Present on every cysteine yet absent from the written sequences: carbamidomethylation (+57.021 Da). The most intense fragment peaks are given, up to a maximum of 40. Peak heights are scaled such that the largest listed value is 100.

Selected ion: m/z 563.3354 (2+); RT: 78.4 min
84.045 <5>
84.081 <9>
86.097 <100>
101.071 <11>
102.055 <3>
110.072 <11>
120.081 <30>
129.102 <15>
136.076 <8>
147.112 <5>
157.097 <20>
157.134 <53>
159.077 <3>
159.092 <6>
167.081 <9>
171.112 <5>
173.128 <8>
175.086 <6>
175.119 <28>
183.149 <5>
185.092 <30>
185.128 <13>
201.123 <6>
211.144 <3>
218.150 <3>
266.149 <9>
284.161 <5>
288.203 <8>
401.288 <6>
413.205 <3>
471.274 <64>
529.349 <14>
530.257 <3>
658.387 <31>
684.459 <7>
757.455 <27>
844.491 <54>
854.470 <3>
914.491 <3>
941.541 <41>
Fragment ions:
- y1 +R, 175.119
- y2 +L, 288.203
- y3 +L, 401.288
- y4 +Q, 529.349
- y5 +E, 658.387
- y6 +V, 757.455
- y7 +S, 844.491
- y8 +P, 941.541
- y8²⁺, 471.274
- b2 +AL, 185.128
- a2, 157.134
- int PS-CO, 157.097
- int PS-H2O, 167.081
- int LP-CO, 183.149
- int PS, 185.092
- int LP, 211.144
- int PSV-H2O, 266.149
- int PSV, 284.161
- int PSVE, 413.205
- imm E-H2O, 84.045
- imm L/I, 86.097
- imm Q, 101.071
- imm E, 102.055
Candidate sequences:
- ALPSVEQLLR (confident, 99%)
PTMs: none
Formula: C50H88N14O15
Monoisotopic mass: 1124.6554 Da
Mass error: +0.8 ppm
Matched intensity: 81%
Source protein: L-seryl-tRNA(Sec) selenium transferase (selA, Q1D729)
Location: 18-27
Observed mass: 1124.656 Da
Stretches of unproven order: A1-L2

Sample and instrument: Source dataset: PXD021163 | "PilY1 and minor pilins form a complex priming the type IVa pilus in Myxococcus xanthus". Sample species: Myxococcus xanthus DK 1622. Recorded for this sample: strain: DK1622 derivative. Digested with trypsin. The spectra were recorded on Q Exactive.